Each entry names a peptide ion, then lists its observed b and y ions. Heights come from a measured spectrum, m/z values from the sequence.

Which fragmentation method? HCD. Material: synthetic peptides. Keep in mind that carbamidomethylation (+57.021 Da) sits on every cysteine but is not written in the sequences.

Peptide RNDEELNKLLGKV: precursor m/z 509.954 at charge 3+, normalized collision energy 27
118.086 28 y1+
246.181 11 y2+
265.189 2 y5++
303.203 26 y3+
322.635 6 b5++
329.237 12 y6++
379.177 2 b6++
386.178 21 b3+
386.258 13 y7++
416.287 31 y4+
442.800 18 y8++
500.246 7 b8++
507.321 10 y9++
515.221 40 b4+
529.371 42 y5+
556.788 47 b9++
571.843 11 y10++
613.330 42 b10++
641.841 25 b11++
644.263 100 b5+
657.466 15 y6+
705.889 84 b12++
757.348 46 b6+
771.509 20 y7+
871.390 33 b7+
884.593 5 y8+
999.485 8 b8+
1112.569 4 b9+

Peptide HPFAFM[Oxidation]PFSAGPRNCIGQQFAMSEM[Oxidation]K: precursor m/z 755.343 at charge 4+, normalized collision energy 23
147.113 13 y1+
235.119 21 b2+
374.168 62 b6++
422.694 10 b7++
423.191 6 y3+
430.188 12 y7++
453.224 7 b4+
496.228 10 b8++
510.223 22 y4+
539.744 11 b9++
600.293 40 b5+
603.774 9 b11++
641.263 35 y5+
677.982 7 b18+++
712.300 53 y6+
720.668 20 b19+++
730.351 8 b13++
747.328 100 b6+
758.015 15 y20+++
769.691 20 b20+++
859.369 65 y7+
867.387 29 b15++
906.913 10 y15++
923.929 33 b16++
935.424 20 y16++
952.440 27 b17++
970.942 17 y17++
987.427 27 y8+
991.449 35 b8+
1014.458 46 y18++
1016.469 31 b18++
1080.499 26 b19++
1136.519 19 y20++
1172.507 12 y10+

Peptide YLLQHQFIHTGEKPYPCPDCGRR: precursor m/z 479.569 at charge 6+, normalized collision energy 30
130.085 3 y3+++
175.119 9 y1+
274.640 37 y4++
277.155 10 b2+
339.817 10 y8+++
380.680 30 y6++
426.522 4 y10+++
460.695 15 y7++
465.745 3 b7++
509.221 100 y8++
531.242 5 y13+++
548.272 7 y4+
564.924 20 y14+++
590.753 9 y9++
610.611 13 y15+++
639.279 38 y10++
697.328 8 y17+++
703.327 8 y11++
740.014 5 y18+++
760.352 6 y6+
796.359 5 y13++
846.883 6 y14++

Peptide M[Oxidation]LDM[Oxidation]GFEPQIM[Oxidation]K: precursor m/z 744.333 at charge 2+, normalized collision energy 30
147.113 10 y1+
261.127 34 b2+
294.148 43 y2+
376.154 27 b3+
407.232 20 y3+
523.189 11 b4+
535.291 3 y4+
556.759 3 y9++
580.211 5 b5+
632.344 100 y5+
670.815 2 y11++
727.279 7 b6+
761.386 20 y6+
856.322 18 b7+
908.455 10 y7+
965.476 32 y8+
1081.433 6 b9+
1112.511 15 y9+
1194.517 3 b10+
1227.538 21 y10+
1340.622 2 y11+

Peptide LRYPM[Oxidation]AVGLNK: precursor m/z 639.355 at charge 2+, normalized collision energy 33
147.113 85 y1+
261.156 100 y2+
270.192 42 b2+
339.176 35 b5++
374.240 11 y3+
374.694 10 b6++
423.231 5 y8++
431.261 37 y4+
433.256 29 b3+
530.330 8 y5+
601.367 6 y6+

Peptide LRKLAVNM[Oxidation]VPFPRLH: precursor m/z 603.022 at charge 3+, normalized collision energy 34
156.077 76 y1+
261.661 1 y4++
269.161 2 y2+
270.192 2 b2+
335.195 1 y5++
341.242 1 b6++
383.722 7 y6++
398.264 1 b7++
471.781 11 b8++
511.371 2 b4+
521.315 2 b9++
522.315 19 y4+
582.409 3 b5+
669.383 6 y5+
681.477 7 b6+
766.436 100 y6+
769.953 2 b13++
795.520 5 b7+
865.504 6 y7+
942.555 5 b8+
1012.540 1 y8+
1041.624 2 b9+